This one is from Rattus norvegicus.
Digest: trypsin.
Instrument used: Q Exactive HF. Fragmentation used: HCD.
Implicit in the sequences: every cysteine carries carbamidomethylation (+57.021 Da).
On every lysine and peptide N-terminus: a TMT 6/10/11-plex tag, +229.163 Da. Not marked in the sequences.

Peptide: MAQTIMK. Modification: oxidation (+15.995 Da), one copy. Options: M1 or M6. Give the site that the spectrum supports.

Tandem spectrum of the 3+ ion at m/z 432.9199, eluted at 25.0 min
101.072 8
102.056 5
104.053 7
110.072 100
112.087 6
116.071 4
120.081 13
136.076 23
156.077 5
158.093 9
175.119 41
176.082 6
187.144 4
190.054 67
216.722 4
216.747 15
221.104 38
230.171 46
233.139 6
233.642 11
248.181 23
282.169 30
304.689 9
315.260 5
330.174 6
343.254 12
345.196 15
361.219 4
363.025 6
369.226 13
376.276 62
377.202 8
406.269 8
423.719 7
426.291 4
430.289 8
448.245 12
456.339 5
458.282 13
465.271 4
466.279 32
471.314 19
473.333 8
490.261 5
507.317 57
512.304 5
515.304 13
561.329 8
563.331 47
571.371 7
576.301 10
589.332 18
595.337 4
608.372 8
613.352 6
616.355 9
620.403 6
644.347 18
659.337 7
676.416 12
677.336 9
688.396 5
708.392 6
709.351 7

Checked against b2 at 448.245, y2 at 507.317 and b3 at 576.301: M1 fits, no fit for M6. The position is M1, as in M[Oxidation]AQTIMK.

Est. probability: 0.99
Peaks accounted for: y1 = 376.276, y2 = 507.317, y3 = 620.403, b1 = 377.202, b2 = 448.245, b3 = 576.301, b3-CH4SO = 512.304, b4-CH4SO = 613.352, b4-H2O = 659.337, immonium Q = 101.072, immonium M = 104.053, intact tag = 230.171